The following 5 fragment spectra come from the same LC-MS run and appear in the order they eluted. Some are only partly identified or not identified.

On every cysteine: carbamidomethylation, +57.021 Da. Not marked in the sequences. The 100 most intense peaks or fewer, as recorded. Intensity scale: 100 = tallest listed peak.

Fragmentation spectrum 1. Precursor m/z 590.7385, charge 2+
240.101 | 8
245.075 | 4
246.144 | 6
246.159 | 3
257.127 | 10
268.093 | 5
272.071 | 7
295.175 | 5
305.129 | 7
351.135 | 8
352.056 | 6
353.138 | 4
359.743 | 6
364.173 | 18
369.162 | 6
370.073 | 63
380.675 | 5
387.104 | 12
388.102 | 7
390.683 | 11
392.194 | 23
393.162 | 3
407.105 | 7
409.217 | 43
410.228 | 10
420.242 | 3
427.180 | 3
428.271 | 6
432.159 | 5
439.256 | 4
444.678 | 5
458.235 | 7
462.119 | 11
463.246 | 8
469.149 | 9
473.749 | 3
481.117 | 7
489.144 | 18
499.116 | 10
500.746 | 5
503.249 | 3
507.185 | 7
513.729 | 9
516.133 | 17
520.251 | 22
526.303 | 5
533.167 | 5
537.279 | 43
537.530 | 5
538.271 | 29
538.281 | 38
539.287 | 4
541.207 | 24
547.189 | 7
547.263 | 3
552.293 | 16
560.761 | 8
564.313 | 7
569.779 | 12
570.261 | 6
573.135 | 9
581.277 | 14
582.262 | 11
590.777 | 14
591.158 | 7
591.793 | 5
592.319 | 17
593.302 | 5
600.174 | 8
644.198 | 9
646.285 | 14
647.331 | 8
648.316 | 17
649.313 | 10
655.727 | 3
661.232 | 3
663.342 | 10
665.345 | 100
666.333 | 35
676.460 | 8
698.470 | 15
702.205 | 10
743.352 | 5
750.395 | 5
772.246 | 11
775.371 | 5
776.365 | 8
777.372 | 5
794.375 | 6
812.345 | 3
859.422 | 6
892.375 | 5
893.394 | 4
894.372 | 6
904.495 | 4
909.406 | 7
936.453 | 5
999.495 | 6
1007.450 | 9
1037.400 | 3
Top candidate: CQ(-nh3)DEQQYAR
Match confidence: 90%
Lower-ranked matches: none
Error: +0.8 ppm; Backbone bonds with an ion: 6 of 8; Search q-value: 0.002
Fragment annotation: {"665.345": "y5", "370.073": "b3-NH3", "537.279": "y4", "409.217": "y3", "392.194": "y3-NH3", "520.251": "y4-NH3", "516.133": "b4", "648.316": "y5-NH3", "387.104": "b3", "772.246": "b6", "499.116": "b4-NH3", "644.198": "b5", "776.365": "y6-H2O", "272.071": "b2", "909.406": "y7", "794.375": "y6", "777.372": "y6-H2O iso1", "892.375": "y7-NH3", "246.159": "y2"}

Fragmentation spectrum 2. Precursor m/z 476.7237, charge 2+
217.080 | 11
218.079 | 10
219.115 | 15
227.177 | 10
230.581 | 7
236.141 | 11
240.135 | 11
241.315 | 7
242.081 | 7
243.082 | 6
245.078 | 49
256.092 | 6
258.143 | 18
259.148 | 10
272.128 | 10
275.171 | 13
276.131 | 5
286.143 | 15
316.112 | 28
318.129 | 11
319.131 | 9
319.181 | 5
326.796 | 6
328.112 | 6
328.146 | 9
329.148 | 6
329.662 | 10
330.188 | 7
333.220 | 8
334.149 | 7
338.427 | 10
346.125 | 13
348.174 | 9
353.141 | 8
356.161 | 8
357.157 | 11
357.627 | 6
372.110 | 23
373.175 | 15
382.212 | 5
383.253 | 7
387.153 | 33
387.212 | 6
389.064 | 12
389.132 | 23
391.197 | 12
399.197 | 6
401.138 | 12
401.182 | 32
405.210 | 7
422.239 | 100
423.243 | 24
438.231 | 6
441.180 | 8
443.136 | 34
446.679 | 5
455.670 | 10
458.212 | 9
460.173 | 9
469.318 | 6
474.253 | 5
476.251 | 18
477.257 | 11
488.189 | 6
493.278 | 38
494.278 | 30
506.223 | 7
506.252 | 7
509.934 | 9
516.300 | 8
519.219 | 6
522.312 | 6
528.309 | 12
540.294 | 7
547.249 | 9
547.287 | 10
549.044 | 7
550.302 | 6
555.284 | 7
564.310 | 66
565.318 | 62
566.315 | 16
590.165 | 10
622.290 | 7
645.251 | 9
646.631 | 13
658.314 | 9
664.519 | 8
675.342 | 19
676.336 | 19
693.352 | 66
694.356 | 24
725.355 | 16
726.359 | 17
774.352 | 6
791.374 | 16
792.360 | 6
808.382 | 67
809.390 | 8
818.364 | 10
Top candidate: (carb)-TDEAAFQK
Match confidence: 90%
Lower-ranked matches: none
Error: +3.2 ppm; Backbone bonds with an ion: 6 of 7; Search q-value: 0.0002; Source protein: Protein S100 (JEQ12_000901, A0A6P3DZN7)
Fragment annotation: {"422.239": "y3", "808.382": "y7", "693.352": "y6", "564.310": "y5", "493.278": "y4", "387.153": "DEAA internal", "316.112": "DEA internal", "423.243": "y3 iso1", "694.356": "y6 iso1", "389.132": "b3", "675.342": "y6-H2O", "676.336": "y6-NH3", "258.143": "y2-NH3", "275.171": "y2", "547.287": "y5-NH3", "460.173": "b4", "809.390": "y7 iso1", "405.210": "y3-NH3", "242.081": "b2-H2O"}

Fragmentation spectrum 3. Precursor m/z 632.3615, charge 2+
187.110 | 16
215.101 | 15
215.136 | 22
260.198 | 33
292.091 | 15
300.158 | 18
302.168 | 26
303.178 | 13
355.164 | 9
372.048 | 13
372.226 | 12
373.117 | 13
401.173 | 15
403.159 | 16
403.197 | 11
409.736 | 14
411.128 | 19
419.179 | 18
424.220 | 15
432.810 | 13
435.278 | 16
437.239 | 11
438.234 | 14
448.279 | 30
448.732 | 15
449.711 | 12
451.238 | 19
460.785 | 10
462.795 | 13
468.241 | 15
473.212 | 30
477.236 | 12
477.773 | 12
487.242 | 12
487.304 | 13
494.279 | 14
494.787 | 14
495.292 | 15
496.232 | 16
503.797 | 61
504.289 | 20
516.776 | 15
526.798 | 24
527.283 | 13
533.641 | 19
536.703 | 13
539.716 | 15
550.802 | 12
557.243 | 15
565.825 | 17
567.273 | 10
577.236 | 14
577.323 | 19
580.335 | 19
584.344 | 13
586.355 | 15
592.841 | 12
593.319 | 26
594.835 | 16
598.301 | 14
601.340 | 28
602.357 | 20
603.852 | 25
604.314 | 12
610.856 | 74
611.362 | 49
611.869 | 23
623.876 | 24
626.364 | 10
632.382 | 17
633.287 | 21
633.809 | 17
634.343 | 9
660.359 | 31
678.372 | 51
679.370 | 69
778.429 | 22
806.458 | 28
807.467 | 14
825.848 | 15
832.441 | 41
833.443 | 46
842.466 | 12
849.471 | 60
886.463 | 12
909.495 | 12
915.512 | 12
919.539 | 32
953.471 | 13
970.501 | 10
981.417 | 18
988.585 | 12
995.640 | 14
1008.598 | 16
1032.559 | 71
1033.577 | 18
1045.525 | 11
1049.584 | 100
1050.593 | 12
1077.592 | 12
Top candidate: TLSIK(carb)TESTLK
Match confidence: 90%
Lower-ranked matches: none
Error: +0.2 ppm; Backbone bonds with an ion: 7 of 10; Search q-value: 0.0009
Fragment annotation: {"1049.584": "y9", "1032.559": "y9-NH3", "849.471": "y7", "678.372": "y6", "832.441": "y7-NH3", "260.198": "y2", "660.359": "y6-H2O", "448.279": "y4", "302.168": "b3", "215.136": "b2", "577.323": "y5", "419.179": "TEST internal", "516.776": "y9-NH3++", "586.355": "b5", "1050.593": "y9 iso1", "372.226": "SIK(carb) internal", "886.463": "b8-NH3", "550.802": "b10-NH3++"}

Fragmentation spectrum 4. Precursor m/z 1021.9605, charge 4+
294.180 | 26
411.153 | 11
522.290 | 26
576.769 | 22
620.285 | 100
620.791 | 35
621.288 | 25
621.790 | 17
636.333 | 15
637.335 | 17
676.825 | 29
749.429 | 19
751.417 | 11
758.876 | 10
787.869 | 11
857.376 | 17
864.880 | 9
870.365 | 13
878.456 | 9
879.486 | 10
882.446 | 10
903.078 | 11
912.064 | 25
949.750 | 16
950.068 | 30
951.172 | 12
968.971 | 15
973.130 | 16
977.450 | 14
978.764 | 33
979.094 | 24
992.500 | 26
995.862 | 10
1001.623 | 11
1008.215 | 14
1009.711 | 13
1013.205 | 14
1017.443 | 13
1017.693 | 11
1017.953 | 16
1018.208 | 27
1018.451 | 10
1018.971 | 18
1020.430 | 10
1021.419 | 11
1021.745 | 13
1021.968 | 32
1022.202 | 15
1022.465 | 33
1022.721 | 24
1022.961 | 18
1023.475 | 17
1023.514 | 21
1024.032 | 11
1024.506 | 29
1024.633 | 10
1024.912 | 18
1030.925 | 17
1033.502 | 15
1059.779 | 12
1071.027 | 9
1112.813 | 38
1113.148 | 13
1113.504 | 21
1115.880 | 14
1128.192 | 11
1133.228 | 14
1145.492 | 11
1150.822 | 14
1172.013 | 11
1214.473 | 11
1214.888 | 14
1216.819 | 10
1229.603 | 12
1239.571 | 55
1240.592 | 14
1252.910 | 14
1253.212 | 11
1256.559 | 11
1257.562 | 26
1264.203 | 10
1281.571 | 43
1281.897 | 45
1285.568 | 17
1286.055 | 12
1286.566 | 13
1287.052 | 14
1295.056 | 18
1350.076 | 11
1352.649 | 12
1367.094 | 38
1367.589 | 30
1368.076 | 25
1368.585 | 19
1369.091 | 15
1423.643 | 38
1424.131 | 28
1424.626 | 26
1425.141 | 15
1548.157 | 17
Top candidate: GSVSDEEMMELREAFAKVDTDGN(deam)GYISCNELNDLFK
Match confidence: 70%
Lower-ranked matches: GSVSDEEMMELREAFAKVDTDGNGYISCNELNDLFK with an M+1 precursor (prob. 5%)
Fragment annotation for the first candidate: {"620.285": "y10++", "1239.571": "y10", "1367.094": "b25++", "1112.813": "b30+++", "1423.643": "b26++", "620.791": "y10++ iso1", "1367.589": "b25++ iso1", "676.825": "y11++", "294.180": "y2", "522.290": "y4", "992.500": "y8", "621.288": "y10++ iso2", "576.769": "y9++", "1113.504": "b20++", "749.429": "y6", "1285.568": "b24++", "621.790": "y10++ iso3", "857.376": "b24+++", "636.333": "y5", "1017.443": "p-H2O++++", "1113.148": "b30+++ iso1", "1352.649": "y11", "1017.693": "p-NH3++++", "878.456": "y7"}

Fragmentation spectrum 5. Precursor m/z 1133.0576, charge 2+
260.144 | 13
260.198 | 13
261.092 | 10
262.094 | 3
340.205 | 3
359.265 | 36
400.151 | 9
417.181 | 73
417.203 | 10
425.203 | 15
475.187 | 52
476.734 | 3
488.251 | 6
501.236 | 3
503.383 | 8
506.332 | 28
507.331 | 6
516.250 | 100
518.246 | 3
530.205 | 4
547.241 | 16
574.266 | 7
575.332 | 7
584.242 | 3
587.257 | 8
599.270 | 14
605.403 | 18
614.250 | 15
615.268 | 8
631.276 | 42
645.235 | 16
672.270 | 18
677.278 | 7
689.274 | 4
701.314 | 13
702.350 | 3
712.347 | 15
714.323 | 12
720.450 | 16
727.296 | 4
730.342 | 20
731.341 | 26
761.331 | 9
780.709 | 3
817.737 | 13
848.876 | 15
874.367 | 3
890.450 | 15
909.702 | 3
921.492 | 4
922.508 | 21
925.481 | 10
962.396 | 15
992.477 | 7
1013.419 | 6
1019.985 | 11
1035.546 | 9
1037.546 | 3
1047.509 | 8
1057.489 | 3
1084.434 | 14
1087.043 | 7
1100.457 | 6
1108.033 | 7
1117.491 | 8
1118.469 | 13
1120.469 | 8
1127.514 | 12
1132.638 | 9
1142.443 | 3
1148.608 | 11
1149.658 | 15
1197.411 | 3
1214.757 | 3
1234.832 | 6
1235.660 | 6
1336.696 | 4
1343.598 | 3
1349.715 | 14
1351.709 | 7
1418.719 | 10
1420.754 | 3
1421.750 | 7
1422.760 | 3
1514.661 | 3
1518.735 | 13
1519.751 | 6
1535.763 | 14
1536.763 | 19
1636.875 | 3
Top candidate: (carb)-IMEVDVDANSLNSNDVFVLK
Match confidence: 90%
Lower-ranked matches: none
Error: +0.5 ppm; Backbone bonds with an ion: 14 of 19; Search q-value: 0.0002
Fragment annotation: {"516.250": "b4", "417.181": "b3", "475.187": "MEVD internal", "631.276": "b5", "359.265": "y3", "506.332": "y4", "730.342": "b6", "1536.763": "y14 iso1", "605.403": "y5", "712.347": "b6-H2O", "1349.715": "y12", "1535.763": "y14", "260.144": "a2", "1518.735": "y14-NH3", "260.198": "y2", "1148.608": "y10", "261.092": "ME internal", "1035.546": "y9", "1117.491": "b10", "488.251": "a4", "507.331": "y4 iso1", "1100.457": "b10-NH3", "1235.660": "y11", "1519.751": "y14-NH3 iso1", "1013.419": "b9-NH3", "921.492": "y8", "262.094": "ME internal iso1", "702.350": "y13-NH3++", "1420.754": "y13"}

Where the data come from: Derived from Ovis aries. Proteins were cut into peptides with trypsin. The mass spectrometer used for acquisition was timsTOF Pro.